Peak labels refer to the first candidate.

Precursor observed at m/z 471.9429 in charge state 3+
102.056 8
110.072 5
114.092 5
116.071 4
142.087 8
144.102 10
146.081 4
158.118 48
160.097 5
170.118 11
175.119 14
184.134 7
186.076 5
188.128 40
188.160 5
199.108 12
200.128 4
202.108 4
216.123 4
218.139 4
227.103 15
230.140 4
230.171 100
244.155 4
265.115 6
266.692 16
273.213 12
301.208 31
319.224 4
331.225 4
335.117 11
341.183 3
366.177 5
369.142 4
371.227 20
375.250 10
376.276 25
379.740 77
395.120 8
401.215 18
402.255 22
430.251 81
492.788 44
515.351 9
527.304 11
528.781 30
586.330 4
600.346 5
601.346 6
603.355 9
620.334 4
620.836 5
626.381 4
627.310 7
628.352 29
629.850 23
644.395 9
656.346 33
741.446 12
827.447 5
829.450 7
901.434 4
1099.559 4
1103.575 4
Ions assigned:
376.276 → y1 +K(+229.16)
266.692 → y2++ +R
379.740 → y4++ +PE
492.788 → y6++ +PE
301.208 → b1 +(+229.16)-A
430.251 → b2 +E
527.304 → b3 +P
656.346 → b4 +E
515.351 → y2-NH3
644.395 → y3-NH3
741.446 → y4-NH3
371.227 → y4-NH3++
273.213 → a1
402.255 → a2
628.352 → a4
199.108 → int. EP-CO
227.103 → int. EP
102.056 → Imm-E
230.171 → whole tag
Best hit: (+229.16)-AEPEPERK(+229.16)
Match probability: 0.99
Also possible: none
Mods: a TMT 6/10/11-plex tag on the N-terminus and a TMT 6/10/11-plex tag on K8
Elemental formula: C56[13C]8H106N14[15N]2O19
Calculated monoisotopic mass: 1412.8029 Da
Precursor error: +2.8 ppm
Backbone bonds with an ion: 6 of 7
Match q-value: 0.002
Taxon: Mus musculus
Peptide ends: one end was not made by the enzyme
Order not fixed by the main ion series: P5-E6

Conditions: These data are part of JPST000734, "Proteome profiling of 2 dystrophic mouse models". The material is from Mus musculus. Sample details: strain: C57BL/6 background; material: tibialis anterior muscle; health: mixed: healthy and Duchenne muscular dystrophy models; time: 80 weeks of age; multiplexed genotypes: wild type, mdx, mdx52 (3 mice each); fraction: IEF fraction 69. The sample was digested using trypsin. The instrument was Q Exactive, and the fragmentation method was HCD.